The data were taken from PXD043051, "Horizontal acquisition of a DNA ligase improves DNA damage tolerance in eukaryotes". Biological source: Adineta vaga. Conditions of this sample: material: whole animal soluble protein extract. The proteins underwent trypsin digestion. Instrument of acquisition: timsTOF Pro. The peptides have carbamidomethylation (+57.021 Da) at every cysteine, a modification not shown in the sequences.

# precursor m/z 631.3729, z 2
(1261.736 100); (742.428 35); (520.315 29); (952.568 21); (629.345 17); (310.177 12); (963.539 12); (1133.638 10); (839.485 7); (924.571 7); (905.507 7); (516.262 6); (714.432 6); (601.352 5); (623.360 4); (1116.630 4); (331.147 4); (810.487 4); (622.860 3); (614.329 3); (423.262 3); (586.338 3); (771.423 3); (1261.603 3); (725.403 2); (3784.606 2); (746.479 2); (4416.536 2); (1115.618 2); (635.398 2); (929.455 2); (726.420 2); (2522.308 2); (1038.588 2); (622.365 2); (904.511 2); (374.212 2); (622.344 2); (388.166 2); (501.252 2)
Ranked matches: {"KGIGCILPIYK": "99%"}
PTMs: only the fixed ones
Molecular formula: C59H100N14O14S
Error: +3.8 ppm
Intensity explained: 87%
Bond coverage: 8 of 10
Stretches of unproven order: G2-I3, G4-C5
Identified fragments: 1261.74 [precursor]; 742.43 [b7]; 520.32 [y4]; 952.57 [b9]; 629.35 [b6]; 310.18 [y2]; 963.54 [y8]; 1133.64 [y10]; 839.49 [b8]; 924.57 [a9]; 516.26 [b5]; 714.43 [a7]; 601.35 [a6]; 623.36 [precursor-NH3^2 13C]; 331.15 [int. IGC]; 622.86 [precursor-NH3^2]; 423.26 [y3]; 725.40 [b7-NH3]; 746.48 [y6]; 1115.62 [b10]; 622.37 [precursor-H2O^2]; 388.17 [int. GIGC]